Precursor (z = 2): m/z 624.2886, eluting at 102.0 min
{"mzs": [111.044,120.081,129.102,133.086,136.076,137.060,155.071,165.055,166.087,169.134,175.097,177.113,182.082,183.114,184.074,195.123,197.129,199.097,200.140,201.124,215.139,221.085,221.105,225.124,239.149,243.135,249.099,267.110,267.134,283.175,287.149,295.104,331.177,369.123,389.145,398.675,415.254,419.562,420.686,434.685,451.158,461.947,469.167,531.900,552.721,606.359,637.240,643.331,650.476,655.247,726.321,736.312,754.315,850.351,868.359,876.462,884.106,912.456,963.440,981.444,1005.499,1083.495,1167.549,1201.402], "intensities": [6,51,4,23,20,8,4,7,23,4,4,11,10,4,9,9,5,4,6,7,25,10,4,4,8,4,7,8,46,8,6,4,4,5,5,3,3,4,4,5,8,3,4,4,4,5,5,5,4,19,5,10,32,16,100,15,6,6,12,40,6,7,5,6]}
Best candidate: EHSDWVNITF
Confidence: confident
Not ruled out: none close
Modifications: none | Elemental formula: C57H78N14O18 | Theoretical neutral mass: 1246.5619 Da | Mass error: +0.6 ppm | Explained intensity: 60% | Protein match: Interleukin-10 receptor subunit beta (IL10RB, Q08334) | Residues: 96-105 | Protein's organism: Homo sapiens | Precursor neutral mass: 1246.563 Da | Residues whose order the peaks leave open: E1-H2, S3-D4
Matched peaks: imm(F) at 120.081, y1+ at 166.087, int IT-H2O at 197.129, int IT at 215.139, b2-H2O+ at 249.099, b2+ at 267.110, y2+ at 267.134, int SDW at 389.145, b7++ at 434.685, b4-H2O+ at 451.158, b4+ at 469.167, b5-H2O+ at 637.240, b5+ at 655.247, a6+ at 726.321, b6-H2O+ at 736.312, b6+ at 754.315, b7-H2O+ at 850.351, b7+ at 868.359, b8-H2O+ at 963.440, b8+ at 981.444

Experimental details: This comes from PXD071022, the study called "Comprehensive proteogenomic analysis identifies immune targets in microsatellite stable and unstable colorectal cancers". The sample was taken from Homo sapiens. Experimental condition: material: primary tumor tissue (colon); clinical group: colorectal adenocarcinoma; extract: HLA class I peptides (W6/32 immunoprecipitation). These are peptides measured without any protease digest. Acquisition instrument: Orbitrap Ascend.